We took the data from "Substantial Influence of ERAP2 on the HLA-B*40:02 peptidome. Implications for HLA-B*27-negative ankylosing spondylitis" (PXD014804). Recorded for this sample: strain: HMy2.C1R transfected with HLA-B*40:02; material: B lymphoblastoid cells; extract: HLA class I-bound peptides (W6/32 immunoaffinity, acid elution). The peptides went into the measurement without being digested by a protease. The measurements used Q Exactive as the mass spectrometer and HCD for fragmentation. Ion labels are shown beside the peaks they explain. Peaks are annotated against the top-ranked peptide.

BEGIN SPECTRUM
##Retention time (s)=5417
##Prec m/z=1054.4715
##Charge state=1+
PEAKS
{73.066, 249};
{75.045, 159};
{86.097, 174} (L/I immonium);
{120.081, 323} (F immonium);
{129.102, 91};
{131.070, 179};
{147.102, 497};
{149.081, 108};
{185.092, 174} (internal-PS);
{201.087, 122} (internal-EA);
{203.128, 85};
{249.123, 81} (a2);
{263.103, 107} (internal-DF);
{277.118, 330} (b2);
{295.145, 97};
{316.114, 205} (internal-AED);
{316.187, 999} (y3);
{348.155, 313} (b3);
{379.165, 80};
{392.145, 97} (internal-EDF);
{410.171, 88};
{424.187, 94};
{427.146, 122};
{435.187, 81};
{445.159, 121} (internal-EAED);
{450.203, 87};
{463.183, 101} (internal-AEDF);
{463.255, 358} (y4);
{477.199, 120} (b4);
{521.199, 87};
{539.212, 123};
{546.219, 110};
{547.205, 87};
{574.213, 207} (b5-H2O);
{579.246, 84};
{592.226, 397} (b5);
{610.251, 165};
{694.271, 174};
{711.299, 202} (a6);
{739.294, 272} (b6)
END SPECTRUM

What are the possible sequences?
  FEAEDFPSL [confident, 99%]